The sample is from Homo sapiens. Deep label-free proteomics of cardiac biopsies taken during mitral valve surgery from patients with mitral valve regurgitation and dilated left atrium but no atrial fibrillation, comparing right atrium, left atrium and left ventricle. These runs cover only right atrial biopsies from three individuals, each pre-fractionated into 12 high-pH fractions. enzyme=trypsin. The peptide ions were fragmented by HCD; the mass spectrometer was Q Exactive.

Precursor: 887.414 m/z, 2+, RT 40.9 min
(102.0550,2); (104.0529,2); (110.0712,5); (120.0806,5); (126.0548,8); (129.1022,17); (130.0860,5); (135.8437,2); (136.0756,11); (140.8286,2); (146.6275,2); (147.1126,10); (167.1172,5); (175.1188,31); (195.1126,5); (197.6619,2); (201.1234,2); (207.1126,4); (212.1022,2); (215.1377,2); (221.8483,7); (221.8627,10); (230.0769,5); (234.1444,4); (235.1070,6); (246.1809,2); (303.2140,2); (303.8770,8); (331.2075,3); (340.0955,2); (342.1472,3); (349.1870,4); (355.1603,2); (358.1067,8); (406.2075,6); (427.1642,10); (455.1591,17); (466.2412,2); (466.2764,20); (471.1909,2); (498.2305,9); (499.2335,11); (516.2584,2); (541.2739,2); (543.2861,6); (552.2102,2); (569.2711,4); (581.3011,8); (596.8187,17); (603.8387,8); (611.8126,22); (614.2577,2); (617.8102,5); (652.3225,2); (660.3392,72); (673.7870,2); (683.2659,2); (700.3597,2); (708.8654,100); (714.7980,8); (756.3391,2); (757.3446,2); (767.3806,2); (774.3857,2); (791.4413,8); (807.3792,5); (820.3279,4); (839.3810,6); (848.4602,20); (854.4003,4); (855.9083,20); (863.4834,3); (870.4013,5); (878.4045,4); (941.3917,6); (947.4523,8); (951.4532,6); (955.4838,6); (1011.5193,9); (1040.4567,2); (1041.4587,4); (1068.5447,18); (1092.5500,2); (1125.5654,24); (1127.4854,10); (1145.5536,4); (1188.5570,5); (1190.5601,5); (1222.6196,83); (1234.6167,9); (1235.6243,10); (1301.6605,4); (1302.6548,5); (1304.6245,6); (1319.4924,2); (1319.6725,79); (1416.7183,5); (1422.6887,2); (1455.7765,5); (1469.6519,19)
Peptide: [-17.0265]-QDMPPPGGYGPIDYKR
ID confidence: 0.99
Modified residues: cyclisation to pyroglutamate on the N-terminus
Theoretical neutral mass: 1772.8192 Da
Matched intensity: 62%
Cleavages seen: 13 of 15
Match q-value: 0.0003
Protein match: NADH dehydrogenase [ubiquinone] 1 alpha subcomplex subunit 13 (NDUFA13, Q9P0J0)
Protein positions: 8-23
Order not fixed by the main ion series: Q1-D2, P11-I12
Assigned peaks:
immonium M	104.0529
immonium Y	136.0756
int(PP-CO)	167.1172
y1	175.1188
int(PP)	195.1126
int(PGG)	212.1022
y2	303.2140
b3-H2O	340.0955
int(PPPG)	349.1870
b3	358.1067
int(PPPGG)	406.2075
a4	427.1642
b4	455.1591
y3	466.2764
b5	552.2102
int(PPPGGY)	569.2711
y4	581.3011
y11^2+	611.8126
y12^2+	660.3392
y13^2+	708.8654
y14^2+	774.3857
y6	791.4413
y7	848.4602
precursor-H2O^2+	878.4045
y8	1011.5193
y9	1068.5447
y10	1125.5654
y11	1222.6196
y12-H2O	1301.6605
y12-NH3	1302.6548
y12	1319.6725
y13	1416.7183